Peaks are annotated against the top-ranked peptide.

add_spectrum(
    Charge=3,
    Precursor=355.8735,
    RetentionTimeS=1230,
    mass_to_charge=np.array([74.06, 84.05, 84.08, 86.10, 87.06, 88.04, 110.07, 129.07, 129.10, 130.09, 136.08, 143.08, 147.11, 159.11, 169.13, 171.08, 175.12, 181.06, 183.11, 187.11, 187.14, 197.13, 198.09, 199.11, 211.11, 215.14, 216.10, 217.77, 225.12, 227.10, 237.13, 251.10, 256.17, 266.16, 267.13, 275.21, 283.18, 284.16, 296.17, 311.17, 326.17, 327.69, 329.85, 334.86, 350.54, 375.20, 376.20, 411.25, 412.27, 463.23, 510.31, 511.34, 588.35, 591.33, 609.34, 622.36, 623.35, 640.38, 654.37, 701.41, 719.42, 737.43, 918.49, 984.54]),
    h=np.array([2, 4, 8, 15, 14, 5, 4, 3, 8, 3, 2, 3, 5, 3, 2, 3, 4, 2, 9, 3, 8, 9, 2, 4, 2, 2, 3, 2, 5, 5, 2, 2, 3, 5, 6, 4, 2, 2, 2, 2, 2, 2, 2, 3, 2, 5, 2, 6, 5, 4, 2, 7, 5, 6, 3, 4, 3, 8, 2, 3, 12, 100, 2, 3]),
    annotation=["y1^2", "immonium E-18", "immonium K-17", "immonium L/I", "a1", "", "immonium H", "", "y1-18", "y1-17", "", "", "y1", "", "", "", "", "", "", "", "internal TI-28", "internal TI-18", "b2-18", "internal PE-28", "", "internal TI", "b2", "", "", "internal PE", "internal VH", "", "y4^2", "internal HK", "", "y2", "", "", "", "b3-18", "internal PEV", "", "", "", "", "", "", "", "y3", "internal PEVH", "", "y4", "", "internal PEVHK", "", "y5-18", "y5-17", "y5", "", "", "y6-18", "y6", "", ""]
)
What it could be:
1. NTIPEVHKK: near certain
Mods: none
Chemical formula: C47H80N14O14
Precursor mass error: +0.8 ppm
Explained intensity: 72%
Backbone bonds with an ion: 7 of 8
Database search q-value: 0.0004
Protein match: Antizyme inhibitor 1 (AZIN1, O14977)
Location: 333-341
Measured neutral mass: 1064.599 Da
Residues the ladder does not order: N1-T2

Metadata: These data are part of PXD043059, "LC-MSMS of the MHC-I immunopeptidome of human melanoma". In terms of species, the sample is from Homo sapiens. The sample: extract: MHC class I immunoprecipitated peptides. These peptides were analyzed without prior protease digestion. MS used: orbitrap.